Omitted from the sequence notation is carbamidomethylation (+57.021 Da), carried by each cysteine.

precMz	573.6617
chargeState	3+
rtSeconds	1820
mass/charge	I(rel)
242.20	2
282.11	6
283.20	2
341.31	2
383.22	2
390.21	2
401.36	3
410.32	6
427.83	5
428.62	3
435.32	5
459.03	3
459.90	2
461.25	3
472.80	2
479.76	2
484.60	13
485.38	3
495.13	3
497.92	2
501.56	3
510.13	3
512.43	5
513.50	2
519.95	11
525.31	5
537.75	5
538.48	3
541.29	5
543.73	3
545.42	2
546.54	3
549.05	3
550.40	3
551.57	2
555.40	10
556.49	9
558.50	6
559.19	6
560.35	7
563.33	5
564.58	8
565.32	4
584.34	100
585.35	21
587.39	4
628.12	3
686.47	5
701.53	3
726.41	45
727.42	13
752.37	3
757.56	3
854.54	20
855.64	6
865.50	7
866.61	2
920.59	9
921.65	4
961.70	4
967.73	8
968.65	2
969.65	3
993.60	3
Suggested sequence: RLAQDPALKYQFLR (99%)
Mods: none; Calculated mass: 1717.9628 Da; Intensity explained: 59%
Marked peaks:
- y3, 435.32
- y4, 563.33
- y5, 726.41
- y6, 854.54
- y7, 967.73
- y7(2+), 484.60
- y8(2+), 519.95
- b5, 584.34
- b7, 752.37
- b8, 865.50
- b9, 993.60
- a2, 242.20
- b5 M+1, 585.35
- y5 M+1, 727.42
- y6 M+1, 855.64
- b8 M+1, 866.61
- y7 M+1, 968.65

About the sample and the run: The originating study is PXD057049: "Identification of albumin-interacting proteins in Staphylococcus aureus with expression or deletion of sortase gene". Taxon: Staphylococcus aureus. Conditions of this sample: genotype: wild type; treatment: albumin bait; extract: albumin pull-down. The proteins underwent trypsin digestion. Acquired on LTQ Orbitrap Elite with CID. Fragment masses are of low resolution, good to about 0.5 m/z.